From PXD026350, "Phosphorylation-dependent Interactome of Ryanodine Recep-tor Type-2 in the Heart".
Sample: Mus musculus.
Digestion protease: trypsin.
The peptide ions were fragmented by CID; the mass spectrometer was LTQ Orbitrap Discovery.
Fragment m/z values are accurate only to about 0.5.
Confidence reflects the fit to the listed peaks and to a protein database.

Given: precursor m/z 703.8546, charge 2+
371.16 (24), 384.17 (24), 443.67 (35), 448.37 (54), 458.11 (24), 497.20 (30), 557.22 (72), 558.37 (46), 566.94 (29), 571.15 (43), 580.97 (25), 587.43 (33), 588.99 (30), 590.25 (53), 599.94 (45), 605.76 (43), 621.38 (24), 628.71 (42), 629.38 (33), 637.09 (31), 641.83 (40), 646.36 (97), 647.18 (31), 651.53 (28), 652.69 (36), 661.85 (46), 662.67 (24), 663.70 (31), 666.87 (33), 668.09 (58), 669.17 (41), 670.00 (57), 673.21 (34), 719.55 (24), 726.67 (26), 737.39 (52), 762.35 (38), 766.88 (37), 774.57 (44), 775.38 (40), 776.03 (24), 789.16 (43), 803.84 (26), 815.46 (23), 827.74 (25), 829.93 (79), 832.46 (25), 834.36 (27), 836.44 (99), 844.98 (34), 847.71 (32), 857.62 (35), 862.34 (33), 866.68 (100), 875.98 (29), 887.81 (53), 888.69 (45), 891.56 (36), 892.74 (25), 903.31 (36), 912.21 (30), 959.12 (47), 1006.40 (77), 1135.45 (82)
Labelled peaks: 448.37 is y4, 590.25 is y6, 737.39 is y7, 836.44 is y8, 1006.40 is y10, 1135.45 is y11, 458.11 is b4, 571.15 is b5
ID: [+57.0215]-TIEGIVM[+15.9949]AADSAR
Conf.: favoured
Competing matches: none in contention
Neutral mass: 1405.695 Da